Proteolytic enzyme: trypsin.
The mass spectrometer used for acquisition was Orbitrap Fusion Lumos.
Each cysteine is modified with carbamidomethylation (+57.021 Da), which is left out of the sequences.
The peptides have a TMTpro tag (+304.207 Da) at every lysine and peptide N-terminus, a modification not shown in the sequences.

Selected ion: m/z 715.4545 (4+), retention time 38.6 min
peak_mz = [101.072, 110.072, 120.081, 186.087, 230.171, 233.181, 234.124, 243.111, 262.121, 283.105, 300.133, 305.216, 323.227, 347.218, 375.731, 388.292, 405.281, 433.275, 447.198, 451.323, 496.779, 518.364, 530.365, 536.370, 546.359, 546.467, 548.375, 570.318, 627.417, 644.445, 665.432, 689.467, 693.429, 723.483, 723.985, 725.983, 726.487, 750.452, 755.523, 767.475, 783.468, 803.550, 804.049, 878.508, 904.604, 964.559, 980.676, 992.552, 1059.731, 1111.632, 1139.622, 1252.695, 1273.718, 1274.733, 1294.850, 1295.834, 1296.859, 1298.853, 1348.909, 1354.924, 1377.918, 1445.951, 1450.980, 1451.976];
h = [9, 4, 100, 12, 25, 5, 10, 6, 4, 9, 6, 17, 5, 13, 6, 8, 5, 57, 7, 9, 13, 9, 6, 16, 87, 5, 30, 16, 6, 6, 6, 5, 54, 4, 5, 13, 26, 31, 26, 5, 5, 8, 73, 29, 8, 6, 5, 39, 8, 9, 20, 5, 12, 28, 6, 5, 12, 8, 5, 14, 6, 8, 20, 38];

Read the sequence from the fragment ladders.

The 4+ precursor at m/z 715.4545 corresponds to a neutral mass of 2857.789 Da.

With water plus a proton (19.018) as the starting point, the y ladder from the C-terminus reads:
y1 451.323: +432.305 = K(+304.21)
y2 548.375: +97.052 = P
y3 980.676: +432.301 = K(+304.21)
The whole peptide (MH+) lies 1878.12 above the last y ion, matching a gap, not read here

b ions: N-terminus first, starting mass one proton (1.007):
b1 433.275: +432.268 = Q with the terminal +304.21
b2 546.359: +113.084 = L/I
b3 693.429: +147.070 = F
b4 750.452: +57.023 = G
b5 878.508: +128.056 = Q
b6 992.552: +114.044 = N
b7 1139.622: +147.070 = F

b 1139.622 plus y 980.676 differs from the neutral mass plus two protons by 739.51 = a gap, not read here

Combined: QLFGQNF[739.51 Da]KPK. These steps give only the mass of each gap. Leu and Ile weigh the same, so both are written L.

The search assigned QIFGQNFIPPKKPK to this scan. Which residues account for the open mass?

739.51 Da is IPPK(tmtpro), whose residues add up to 739.492.
Total: 2857.769 Da calculated, 2857.789 Da from the precursor.

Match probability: 0.99
Explained peaks: 101.072 = imm Q, 120.081 = imm F, 186.087 = int(GQ), 234.124 = int(NF-28), 243.111 = int(QN), 262.121 = int(NF), 300.133 = int(GQN), 305.216 = intact tag, 405.281 = a1, 433.275 = b1, 447.198 = int(FGQN), 451.323 = y1, 518.364 = a2, 530.365 = y2-18, 536.370 = y6^3, 546.359 = b2, 548.375 = y2, 627.417 = int(PPK), 665.432 = a3, 693.429 = b3, 750.452 = b4, 755.523 = y5^2, 804.049 = y6^2, 878.508 = b5, 964.559 = a6, 980.676 = y3, 992.552 = b6, 1111.632 = a7, 1139.622 = b7